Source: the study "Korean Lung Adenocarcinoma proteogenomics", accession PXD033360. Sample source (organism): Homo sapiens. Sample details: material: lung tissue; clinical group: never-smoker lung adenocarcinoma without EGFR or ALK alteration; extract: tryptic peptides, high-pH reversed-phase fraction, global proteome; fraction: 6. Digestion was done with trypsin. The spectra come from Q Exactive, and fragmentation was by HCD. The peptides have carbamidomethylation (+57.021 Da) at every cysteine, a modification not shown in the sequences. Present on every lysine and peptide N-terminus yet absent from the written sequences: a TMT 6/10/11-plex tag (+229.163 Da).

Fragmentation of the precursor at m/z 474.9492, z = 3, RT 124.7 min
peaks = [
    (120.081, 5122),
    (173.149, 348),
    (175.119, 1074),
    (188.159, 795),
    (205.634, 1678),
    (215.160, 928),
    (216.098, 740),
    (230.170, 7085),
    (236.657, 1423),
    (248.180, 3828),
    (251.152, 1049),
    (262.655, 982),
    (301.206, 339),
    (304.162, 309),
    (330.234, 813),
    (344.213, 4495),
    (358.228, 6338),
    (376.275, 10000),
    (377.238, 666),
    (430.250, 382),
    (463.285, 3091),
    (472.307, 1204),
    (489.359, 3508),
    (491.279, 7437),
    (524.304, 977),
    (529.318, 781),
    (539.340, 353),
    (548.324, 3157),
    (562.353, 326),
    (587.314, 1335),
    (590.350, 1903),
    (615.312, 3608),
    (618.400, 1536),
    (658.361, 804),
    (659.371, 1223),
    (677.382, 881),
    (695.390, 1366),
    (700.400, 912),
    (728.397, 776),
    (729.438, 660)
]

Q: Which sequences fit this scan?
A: NFVSQELK - 99%

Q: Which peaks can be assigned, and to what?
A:
376.275 y1
489.359 y2
618.400 y3
344.213 b1
491.279 b2
590.350 b3
677.382 b4
729.438 y4-NH3
659.371 b4-H2O
463.285 a2
562.353 a3
216.098 internal-SQ
120.081 immonium F
230.170 tag ion

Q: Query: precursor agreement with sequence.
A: Calculation gives m/z 474.9501, hence an error of -1.9 ppm.

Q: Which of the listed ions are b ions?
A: b1, b2, b3 and b4.